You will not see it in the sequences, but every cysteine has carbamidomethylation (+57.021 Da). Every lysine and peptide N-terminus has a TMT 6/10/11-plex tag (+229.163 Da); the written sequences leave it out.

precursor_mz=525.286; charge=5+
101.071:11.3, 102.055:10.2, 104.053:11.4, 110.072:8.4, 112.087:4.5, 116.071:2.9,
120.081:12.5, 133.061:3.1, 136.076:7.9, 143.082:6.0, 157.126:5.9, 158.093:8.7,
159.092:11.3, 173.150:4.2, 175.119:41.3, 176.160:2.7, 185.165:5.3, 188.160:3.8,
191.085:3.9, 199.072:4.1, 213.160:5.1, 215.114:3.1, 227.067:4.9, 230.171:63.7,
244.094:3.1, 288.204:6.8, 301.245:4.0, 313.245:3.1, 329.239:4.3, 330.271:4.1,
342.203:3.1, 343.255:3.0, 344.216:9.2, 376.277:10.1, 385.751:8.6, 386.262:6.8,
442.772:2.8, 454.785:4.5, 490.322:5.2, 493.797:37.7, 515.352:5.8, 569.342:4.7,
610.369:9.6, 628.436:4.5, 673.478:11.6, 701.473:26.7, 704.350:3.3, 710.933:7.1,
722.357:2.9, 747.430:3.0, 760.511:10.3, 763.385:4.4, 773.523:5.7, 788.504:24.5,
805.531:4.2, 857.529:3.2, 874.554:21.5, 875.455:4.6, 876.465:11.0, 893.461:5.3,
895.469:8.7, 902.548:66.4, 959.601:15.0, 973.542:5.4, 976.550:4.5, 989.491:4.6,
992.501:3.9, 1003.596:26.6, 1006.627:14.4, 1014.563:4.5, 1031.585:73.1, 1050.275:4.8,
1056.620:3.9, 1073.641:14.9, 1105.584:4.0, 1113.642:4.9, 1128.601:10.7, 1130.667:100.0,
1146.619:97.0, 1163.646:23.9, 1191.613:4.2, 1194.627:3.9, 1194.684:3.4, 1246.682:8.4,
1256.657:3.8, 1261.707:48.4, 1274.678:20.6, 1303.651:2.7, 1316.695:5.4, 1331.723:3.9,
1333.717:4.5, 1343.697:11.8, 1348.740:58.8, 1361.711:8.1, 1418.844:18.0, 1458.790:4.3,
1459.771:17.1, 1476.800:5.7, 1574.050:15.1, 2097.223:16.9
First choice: NKSNEDQSMGNWQIKR (99%)
Chemical formula: C103[13C]12H187N30[15N]3O34S
Matched intensity: 70%
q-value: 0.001
Protein's organism: Homo sapiens
Fragment matches: 175.119 (y1); 773.523 (y4); 959.601 (y5); 1073.641 (y6); 1130.667 (y7); 1261.707 (y8); 1348.740 (y9); 1476.800 (y10); 344.216 (b1); 701.473 (b2); 788.504 (b3); 902.548 (b4); 1031.585 (b5); 1146.619 (b6); 1274.678 (b7); 1361.711 (b8); 158.093 (y1-NH3); 515.352 (y2-NH3); 628.436 (y3-NH3); 1056.620 (y6-NH3); 1113.642 (y7-NH3); 1331.723 (y9-NH3); 1458.790 (y10-H2O); 1459.771 (y10-NH3); 385.751 (b3-H2O^2+); 442.772 (b4-H2O^2+); 1014.563 (b5-NH3); 1128.601 (b6-H2O); 1256.657 (b7-H2O); 1343.697 (b8-H2O); 673.478 (a2); 760.511 (a3); 874.554 (a4); 1003.596 (a5); 1246.682 (a7); 1333.717 (a8); 244.094 (int NE); 101.071 (imm. Q); 102.055 (imm. E); 104.053 (imm. M); 112.087 (imm. R-NH3); 159.092 (imm. W); 230.171 (tag ion)

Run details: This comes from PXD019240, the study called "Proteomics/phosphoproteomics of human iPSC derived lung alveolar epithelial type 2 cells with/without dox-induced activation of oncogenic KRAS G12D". The origin of the sample is Homo sapiens. The sample: strain: iPSC line with NKX2-1 GFP and SFTPC tdTomato reporters; material: iPSC-derived alveolar epithelial type 2 cells; genotype: doxycycline-inducible KRAS G12D in AAVS1; extract: whole proteome; tmt mix: doxycycline vs vehicle. Protease: trypsin. Mass spectrometer used: Q Exactive HF-X. The peak lists were processed by MaxQuant, which moves fragments of known charge to their 1+ m/z.